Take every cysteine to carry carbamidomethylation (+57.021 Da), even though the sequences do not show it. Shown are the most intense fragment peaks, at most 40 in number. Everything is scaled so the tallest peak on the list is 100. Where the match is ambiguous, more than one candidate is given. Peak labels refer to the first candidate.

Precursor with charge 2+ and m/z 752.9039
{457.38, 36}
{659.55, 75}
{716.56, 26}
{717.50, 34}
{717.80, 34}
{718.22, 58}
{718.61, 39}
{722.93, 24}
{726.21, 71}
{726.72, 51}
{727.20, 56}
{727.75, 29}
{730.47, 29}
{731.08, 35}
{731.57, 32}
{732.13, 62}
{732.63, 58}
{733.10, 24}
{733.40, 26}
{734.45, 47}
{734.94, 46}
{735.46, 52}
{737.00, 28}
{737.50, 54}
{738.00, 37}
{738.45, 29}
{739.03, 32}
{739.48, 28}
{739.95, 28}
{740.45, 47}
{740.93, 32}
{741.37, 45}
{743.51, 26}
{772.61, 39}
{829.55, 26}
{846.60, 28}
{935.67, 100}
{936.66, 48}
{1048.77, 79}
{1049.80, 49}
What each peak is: 659.55 -> y6 | 772.61 -> y7 | 935.67 -> y8 | 1048.77 -> y9 | 457.38 -> b4 | 846.60 -> b7 | 716.56 -> b6-NH3 | 829.55 -> b7-NH3 | 936.66 -> y8 iso1 | 1049.80 -> y9 iso1
Rank 1: NDNIIYIGDLVQK
Confidence: very likely
Other contenders: none
Modified residues: none; Molecular formula: C67H109N17O22; Matched intensity: 30%; Cleavages seen: 4 of 12; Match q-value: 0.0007

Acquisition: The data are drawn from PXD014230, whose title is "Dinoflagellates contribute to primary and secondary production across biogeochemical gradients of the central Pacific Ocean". Experimental condition: organism: marine plankton community; material: particulate biomass on filter; setting: 200 m depth; station: 5. The proteins were cleaved with trypsin. Tandem mass spectra were obtained on Orbitrap Fusion. Fragments were measured at unit resolution, so match them within 0.5 m/z.